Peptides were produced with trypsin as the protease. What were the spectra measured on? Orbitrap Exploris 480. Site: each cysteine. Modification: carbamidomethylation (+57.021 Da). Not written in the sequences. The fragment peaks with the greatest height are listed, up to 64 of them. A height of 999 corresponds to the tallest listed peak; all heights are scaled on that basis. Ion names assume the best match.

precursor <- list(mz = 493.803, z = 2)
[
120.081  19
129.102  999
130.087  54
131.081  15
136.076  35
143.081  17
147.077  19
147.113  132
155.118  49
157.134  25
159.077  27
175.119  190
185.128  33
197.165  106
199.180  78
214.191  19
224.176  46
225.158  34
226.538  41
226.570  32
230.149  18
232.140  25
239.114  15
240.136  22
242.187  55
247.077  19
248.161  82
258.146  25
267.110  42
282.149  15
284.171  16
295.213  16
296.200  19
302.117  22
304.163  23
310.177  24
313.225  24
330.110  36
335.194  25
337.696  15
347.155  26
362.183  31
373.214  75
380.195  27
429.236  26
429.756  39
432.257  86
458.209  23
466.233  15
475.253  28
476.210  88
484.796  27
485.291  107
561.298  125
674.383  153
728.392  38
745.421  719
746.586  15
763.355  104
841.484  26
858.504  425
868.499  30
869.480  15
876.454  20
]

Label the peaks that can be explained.
157.134 -> internal LA-CO, 175.119 -> y1+, 185.128 -> internal LA, 214.191 -> a2+, 224.176 -> b2-H2O+, 225.158 -> b2-NH3+, 230.149 -> internal EK-CO, 240.136 -> internal EK-H2O, 242.187 -> b2+, 258.146 -> internal EK, 295.213 -> b3-H2O+, 296.200 -> b3-NH3+, 304.163 -> y2+, 313.225 -> b3+, 337.696 -> y5++, 373.214 -> y6++, 429.756 -> y7++, 432.257 -> y3+, 484.796 -> prec-H2O++, 485.291 -> prec-NH3++, 561.298 -> y4+, 674.383 -> y5+, 728.392 -> y6-NH3+, 745.421 -> y6+, 841.484 -> y7-NH3+, 858.504 -> y7+

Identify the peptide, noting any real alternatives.
KLALEKER (confidence 0.99)

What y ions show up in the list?
y1, y2, y3, y4, y5, y6 and y7.

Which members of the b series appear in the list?
b2 and b3.